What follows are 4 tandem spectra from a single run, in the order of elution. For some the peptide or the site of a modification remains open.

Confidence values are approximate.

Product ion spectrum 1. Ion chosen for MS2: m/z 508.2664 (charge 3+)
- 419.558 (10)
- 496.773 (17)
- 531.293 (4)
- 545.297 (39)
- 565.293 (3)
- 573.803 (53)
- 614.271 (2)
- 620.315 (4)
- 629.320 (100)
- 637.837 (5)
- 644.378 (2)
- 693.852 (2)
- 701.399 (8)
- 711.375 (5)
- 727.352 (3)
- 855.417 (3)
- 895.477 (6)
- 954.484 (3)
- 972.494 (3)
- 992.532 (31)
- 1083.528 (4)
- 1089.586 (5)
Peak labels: no ion series assigned
Ranking: unidentified
Precursor neutral mass: 1521.777 Da

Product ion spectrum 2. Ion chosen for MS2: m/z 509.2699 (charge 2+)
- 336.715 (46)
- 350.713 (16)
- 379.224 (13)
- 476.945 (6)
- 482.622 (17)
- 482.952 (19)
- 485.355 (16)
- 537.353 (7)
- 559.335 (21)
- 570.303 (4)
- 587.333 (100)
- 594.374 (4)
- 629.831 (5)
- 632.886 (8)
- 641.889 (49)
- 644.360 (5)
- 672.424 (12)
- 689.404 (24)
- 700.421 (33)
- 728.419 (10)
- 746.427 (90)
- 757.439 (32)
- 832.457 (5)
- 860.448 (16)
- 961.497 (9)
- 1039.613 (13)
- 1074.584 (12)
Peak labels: no ion series assigned
Ranking: unknown
Precursor neutral mass: 1016.525 Da

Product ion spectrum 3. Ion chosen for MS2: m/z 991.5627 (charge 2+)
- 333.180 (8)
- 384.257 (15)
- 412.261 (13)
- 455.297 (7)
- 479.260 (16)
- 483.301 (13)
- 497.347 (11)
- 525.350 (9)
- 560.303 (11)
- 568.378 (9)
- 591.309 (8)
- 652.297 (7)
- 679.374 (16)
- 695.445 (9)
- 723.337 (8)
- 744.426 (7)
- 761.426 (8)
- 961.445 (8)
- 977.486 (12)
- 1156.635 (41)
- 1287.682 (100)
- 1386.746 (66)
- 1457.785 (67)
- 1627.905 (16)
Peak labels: 333.18 [y3] | 560.30 [y5] | 744.43 [y7] | 1156.64 [y11] | 1287.68 [y12] | 1386.75 [y13] | 1457.79 [y14] | 1627.91 [y16] | 412.26 [b5] | 695.45 [b8]
Ranking: {"IGLAGLAVMGQNLALNIADK": 0.90}
Formula: C87H152N24O26S; Calculated monoisotopic mass: 1981.1030 Da; Cleavages seen: 9 of 19; Precursor neutral mass: 1981.111 Da; Residues the ladder does not order: I1-A4, G10-L13, A14-L15, N16-I17, A18-K20

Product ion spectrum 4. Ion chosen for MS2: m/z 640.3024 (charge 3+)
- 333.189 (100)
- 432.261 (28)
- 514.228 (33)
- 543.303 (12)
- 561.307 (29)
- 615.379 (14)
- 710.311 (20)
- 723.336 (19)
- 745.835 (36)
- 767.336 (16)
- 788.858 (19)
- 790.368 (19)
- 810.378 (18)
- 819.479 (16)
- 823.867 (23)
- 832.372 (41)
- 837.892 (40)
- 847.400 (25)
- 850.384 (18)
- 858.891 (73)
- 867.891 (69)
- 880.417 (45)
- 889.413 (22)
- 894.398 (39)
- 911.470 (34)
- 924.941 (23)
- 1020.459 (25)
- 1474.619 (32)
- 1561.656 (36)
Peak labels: no ion series assigned
Ranking: no peptide assigned
Precursor neutral mass: 1917.885 Da

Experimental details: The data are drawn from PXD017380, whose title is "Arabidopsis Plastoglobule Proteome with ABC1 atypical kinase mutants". This sample is of Arabidopsis thaliana origin. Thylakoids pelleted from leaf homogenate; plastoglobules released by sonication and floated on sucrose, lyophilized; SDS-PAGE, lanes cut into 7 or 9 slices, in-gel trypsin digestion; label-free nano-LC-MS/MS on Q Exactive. Sample details: strain: Col-0; time: 2.5 weeks growth; medium: soil, 16 hour photoperiod. Protease used: trypsin. Instrument: Q Exactive.